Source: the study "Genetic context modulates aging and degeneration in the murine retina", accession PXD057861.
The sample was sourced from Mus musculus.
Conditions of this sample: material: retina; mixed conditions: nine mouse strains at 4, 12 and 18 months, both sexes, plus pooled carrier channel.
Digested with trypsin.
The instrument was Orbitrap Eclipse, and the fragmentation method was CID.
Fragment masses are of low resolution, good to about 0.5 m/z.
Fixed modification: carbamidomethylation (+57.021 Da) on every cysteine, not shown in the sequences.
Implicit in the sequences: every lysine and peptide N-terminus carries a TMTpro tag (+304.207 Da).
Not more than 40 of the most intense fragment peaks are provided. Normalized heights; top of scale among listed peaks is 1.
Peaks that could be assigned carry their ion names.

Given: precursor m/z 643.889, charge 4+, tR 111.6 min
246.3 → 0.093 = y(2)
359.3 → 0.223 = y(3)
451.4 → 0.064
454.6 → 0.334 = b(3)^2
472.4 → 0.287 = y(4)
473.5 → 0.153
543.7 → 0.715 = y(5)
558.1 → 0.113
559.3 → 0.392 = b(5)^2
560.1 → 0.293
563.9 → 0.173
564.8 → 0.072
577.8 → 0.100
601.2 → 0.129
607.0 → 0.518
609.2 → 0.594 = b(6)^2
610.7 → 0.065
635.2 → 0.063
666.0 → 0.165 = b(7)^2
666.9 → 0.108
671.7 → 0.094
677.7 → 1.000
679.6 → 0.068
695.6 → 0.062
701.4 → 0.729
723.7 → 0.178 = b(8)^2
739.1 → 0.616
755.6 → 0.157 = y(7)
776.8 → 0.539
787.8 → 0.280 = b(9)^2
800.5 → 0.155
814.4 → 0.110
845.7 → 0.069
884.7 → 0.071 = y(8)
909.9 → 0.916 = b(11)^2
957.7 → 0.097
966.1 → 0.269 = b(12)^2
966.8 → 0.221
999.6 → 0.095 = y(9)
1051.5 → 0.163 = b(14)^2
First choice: GKLPIVNDQDELVAIIAR
P(correct): 0.90
Runners-up: GKLPIVNENDELVAIIAR [0.10]
Modifications: only the fixed ones; Elemental formula: C103[13C]14H200N26[15N]4O33; Calculated monoisotopic mass: 2571.5245 Da; Matched intensity: 47%; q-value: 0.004; Protein match: Inosine-5'-monophosphate dehydrogenase 1 (Impdh1, P50096); Protein positions: 207-224; Precursor neutral mass: 2571.527 Da